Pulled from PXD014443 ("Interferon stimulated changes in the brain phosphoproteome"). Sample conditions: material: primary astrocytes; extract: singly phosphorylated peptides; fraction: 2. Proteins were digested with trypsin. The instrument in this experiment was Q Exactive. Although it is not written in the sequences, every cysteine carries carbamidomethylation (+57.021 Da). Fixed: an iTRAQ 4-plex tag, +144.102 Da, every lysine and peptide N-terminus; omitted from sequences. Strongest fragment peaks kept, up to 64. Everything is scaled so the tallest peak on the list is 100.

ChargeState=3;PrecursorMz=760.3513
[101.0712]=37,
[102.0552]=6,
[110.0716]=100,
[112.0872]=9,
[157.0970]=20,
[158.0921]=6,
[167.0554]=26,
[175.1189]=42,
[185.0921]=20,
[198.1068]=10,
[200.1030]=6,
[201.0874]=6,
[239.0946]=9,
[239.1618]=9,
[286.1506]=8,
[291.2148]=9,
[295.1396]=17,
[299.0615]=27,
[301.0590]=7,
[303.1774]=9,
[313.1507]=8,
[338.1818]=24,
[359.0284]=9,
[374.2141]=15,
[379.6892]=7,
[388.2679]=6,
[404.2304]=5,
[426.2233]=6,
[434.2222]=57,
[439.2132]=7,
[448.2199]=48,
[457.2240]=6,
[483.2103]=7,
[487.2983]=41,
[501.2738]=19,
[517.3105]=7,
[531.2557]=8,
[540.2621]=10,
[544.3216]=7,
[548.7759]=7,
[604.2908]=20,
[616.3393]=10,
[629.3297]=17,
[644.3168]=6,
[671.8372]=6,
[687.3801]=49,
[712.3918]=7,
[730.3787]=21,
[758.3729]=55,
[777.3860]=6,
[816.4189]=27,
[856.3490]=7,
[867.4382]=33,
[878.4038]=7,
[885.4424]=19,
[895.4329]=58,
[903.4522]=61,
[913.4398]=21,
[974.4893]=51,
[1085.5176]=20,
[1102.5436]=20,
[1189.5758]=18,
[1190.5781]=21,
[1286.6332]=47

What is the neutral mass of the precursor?
M = (m/z − 1.00728) × 3 = 2278.032 Da.

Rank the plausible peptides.
RMS(+79.97)QEHPSQASEAELAQR
How sure: 99%

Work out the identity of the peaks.
175.1189 (y1); 303.1774 (y2); 374.2141 (y3); 487.2983 (y4); 616.3393 (y5); 687.3801 (y6); 816.4189 (y7); 903.4522 (y8); 974.4893 (y9); 1102.5436 (y10); 1189.5758 (y11); 1286.6332 (y12); 856.3490 (b5); 158.0921 (y1-NH3); 286.1506 (y2-NH3); 885.4424 (y8-H2O); 1085.5176 (y10-NH3); 501.2738 (b3-H3PO4); 629.3297 (b4-H3PO4); 758.3729 (b5-H3PO4); 379.6892 (b5-H3PO4²⁺); 895.4329 (b6-H3PO4); 448.2199 (b6-H3PO4²⁺); 540.2621 (b8-H3PO4²⁺); 604.2908 (b9-H3PO4²⁺); 157.0970 (internal PS-CO); 185.0921 (internal PS); 200.1030 (internal QA); 201.0874 (internal EA); 295.1396 (internal PSQ-H2O); 313.1507 (internal PSQ); 101.0712 (imm Q); 102.0552 (imm E); 110.0716 (imm H); 112.0872 (imm R-NH3); 1190.5781 (y11 isotope)

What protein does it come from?
Lysosomal-trafficking regulator (Lyst, P97412), residues 2612 to 2629.

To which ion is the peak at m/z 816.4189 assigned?
m/z 816.4189, ion y7, the last 7 residues (EAELAQR), charge 1+.